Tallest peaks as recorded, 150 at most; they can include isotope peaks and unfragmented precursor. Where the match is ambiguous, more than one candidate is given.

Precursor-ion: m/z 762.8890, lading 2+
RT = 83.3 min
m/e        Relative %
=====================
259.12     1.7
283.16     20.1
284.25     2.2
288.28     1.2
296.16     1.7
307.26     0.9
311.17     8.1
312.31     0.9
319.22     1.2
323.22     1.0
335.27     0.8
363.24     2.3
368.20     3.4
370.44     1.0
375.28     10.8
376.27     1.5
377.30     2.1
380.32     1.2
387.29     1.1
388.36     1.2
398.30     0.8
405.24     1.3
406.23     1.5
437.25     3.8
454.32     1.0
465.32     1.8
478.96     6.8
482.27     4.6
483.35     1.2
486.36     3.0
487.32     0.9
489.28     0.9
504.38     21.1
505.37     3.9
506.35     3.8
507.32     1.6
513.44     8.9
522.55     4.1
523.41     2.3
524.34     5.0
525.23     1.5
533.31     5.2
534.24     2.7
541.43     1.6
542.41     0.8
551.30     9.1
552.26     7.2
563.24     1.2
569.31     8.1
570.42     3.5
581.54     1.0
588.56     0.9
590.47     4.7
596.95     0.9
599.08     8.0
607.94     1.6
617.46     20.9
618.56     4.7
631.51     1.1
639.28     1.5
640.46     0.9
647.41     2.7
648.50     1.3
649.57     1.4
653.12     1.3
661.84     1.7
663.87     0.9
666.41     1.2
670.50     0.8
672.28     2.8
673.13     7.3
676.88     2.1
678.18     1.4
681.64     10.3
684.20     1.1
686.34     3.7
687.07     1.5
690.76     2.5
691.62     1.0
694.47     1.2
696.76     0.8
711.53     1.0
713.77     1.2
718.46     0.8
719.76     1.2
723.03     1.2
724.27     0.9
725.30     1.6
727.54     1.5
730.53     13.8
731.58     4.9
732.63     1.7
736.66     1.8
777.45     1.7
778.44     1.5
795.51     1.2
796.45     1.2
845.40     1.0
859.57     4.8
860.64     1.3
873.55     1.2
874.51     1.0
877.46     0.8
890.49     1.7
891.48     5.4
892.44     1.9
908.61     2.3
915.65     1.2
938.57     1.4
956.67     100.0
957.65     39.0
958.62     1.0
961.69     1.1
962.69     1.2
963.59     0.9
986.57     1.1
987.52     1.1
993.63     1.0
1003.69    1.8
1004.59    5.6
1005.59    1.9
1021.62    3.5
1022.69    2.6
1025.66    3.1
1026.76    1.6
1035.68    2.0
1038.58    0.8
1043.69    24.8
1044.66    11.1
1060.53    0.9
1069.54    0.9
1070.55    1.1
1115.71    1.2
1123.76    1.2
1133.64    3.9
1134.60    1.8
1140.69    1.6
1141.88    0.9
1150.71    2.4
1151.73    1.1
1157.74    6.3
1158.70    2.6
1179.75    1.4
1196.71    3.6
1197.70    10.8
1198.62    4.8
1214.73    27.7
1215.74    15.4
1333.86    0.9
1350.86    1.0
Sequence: YFGNSPELLESIR
ID confidence: 99%
Molecular formula: C69H105N17O22 | Calculated monoisotopic mass: 1523.7620 Da | Precursor error: +0.9 ppm | Share of listed intensity explained: 73% | Bonds covered: 10 of 12 | Residues the ladder does not order: S11-R13
Peak annotations: 283.16 (a2) | 311.17 (b2) | 368.20 (b3) | 375.28 (y3) | 376.27 (y3+i) | 478.96 (y8(2+)) | 482.27 (b4) | 483.35 (b4+i) | 486.36 (y4-H2O) | 504.38 (y4) | 505.37 (y4+i) | 513.44 (y9-H2O(2+)) | 522.55 (y9(2+)) | 551.30 (b5-H2O) | 569.31 (b5) | 570.42 (b5+i) | 617.46 (y5) | 618.56 (y5+i) | 681.64 (y12(2+)) | 730.53 (y6) | 731.58 (y6+i) | 859.57 (y7) | 860.64 (y7+i) | 891.48 (b8-NH3) | 892.44 (b8-NH3+i) | 908.61 (b8) | 956.67 (y8) | 957.65 (y8+i) | 1004.59 (b9-NH3) | 1005.59 (b9-NH3+i) | 1021.62 (b9) | 1022.69 (b9+i) | 1025.66 (y9-H2O) | 1026.76 (y9-H2O+i) | 1043.69 (y9) | 1044.66 (y9+i) | 1133.64 (b10-NH3) | 1134.60 (b10-NH3+i) | 1150.71 (b10) | 1151.73 (b10+i) | 1157.74 (y10) | 1158.70 (y10+i) | 1196.71 (y11-H2O) | 1197.70 (y11-NH3) | 1198.62 (y11-NH3+i) | 1214.73 (y11) | 1215.74 (y11+i)

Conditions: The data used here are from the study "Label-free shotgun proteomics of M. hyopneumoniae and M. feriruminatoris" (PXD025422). Species in the dataset: Mesomycoplasma hyopneumoniae 232 and Mycoplasma feriruminatoris. Sample conditions: strain: 232; material: cells; medium: Hayflick medium without glucose with 0.5% sodium pyruvate; time: 48 h growth. The digesting enzyme was trypsin. Run on LTQ Orbitrap Velos, fragmented with CID. Expect fragment mass errors of up to 0.5 m/z.